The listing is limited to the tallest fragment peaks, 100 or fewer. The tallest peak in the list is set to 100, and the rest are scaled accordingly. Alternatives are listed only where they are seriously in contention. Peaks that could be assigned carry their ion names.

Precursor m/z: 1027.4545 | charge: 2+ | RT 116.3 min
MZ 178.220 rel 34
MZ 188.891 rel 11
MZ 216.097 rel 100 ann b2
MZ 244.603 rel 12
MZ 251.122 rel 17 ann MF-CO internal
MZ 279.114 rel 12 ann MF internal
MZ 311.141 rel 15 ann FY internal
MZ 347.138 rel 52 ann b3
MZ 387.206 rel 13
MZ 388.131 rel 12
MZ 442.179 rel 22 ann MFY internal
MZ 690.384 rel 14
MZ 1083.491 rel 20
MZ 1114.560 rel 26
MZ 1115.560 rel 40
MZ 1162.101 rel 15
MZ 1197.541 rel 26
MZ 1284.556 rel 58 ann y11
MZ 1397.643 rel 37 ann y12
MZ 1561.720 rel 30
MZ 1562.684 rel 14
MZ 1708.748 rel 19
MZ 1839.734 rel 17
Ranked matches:
1. SQMFYLSDYDNSLDDLK: 90%
PTMs: none; Formula: C90H132N20O33S; Precursor error: -2.0 ppm; Backbone bonds with an ion: 4 of 16; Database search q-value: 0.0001; Protein match: Intermembrane lipid transfer protein VPS13A (VPS13A, Q96RL7); Taxon: Homo sapiens; Precursor neutral mass: 2052.894 Da; Residues the ladder does not order: S1-Q2, F4-Y5, S7-K17

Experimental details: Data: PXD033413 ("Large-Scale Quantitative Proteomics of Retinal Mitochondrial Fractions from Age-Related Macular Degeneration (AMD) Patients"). The analysed material came from Homo sapiens. The sample: material: retinal pigment epithelium, organelle-enriched fraction; clinical group: no AMD (Minnesota Grading System stage 1). Peptides were generated by digestion with trypsin. MS instrument: Orbitrap Fusion Lumos.